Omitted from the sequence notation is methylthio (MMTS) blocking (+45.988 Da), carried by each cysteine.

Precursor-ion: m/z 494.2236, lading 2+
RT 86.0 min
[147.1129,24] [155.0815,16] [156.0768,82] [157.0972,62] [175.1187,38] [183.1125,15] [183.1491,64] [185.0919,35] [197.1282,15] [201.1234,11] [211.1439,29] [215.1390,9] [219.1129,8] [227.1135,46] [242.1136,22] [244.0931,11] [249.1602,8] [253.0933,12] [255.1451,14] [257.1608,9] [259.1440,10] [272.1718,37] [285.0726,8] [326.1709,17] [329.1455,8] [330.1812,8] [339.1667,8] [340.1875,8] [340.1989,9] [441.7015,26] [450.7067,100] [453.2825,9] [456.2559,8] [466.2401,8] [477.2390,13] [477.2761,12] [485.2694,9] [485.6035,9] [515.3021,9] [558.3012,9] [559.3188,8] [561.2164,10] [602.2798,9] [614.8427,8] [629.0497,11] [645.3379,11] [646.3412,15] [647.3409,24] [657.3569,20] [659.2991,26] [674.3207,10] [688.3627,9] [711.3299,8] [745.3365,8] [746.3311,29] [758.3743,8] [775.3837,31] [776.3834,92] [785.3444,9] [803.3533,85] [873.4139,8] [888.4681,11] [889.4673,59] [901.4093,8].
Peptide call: SPGSGCILAH
Confidence: confident, 99%
Other contenders: nothing close
Modifications: only the fixed ones; Chemical formula: C40H66N12O13S2; Mass error: +1.3 ppm; Matched intensity: 42%; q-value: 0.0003; Taxon: Mus musculus; Cleavage: one end was not made by the enzyme
Fragment annotation: y1 156.0768 | y2 227.1135 | y3 340.1989 | y4 453.2825 | y5 602.2798 | y6 659.2991 | y7 746.3311 | y8 803.3533 | y9++ 450.7067 | b2 185.0919 | b3 242.1136 | b4 329.1455 | y8-H2O 785.3444 | y9-H2O++ 441.7015 | a2 157.0972 | int PG 155.0815 | int PGSGCI 561.2164

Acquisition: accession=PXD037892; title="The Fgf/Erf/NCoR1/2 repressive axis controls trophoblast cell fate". Source species: Mus musculus. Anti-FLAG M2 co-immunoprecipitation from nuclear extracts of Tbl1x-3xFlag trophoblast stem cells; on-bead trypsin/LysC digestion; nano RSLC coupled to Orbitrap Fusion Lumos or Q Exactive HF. Sample conditions: strain: TSGFP trophoblast stem cell line; material: trophoblast stem cells; genotype: Tbl1x-3xFlag overexpression; treatment: PD0325901; dose: 3 µM; extract: anti-FLAG co-immunoprecipitation of nuclear extract, on-bead digest; method: Orbitrap Fusion Lumos. Protein digestion was performed with trypsin. Spectra were acquired by HCD fragmentation.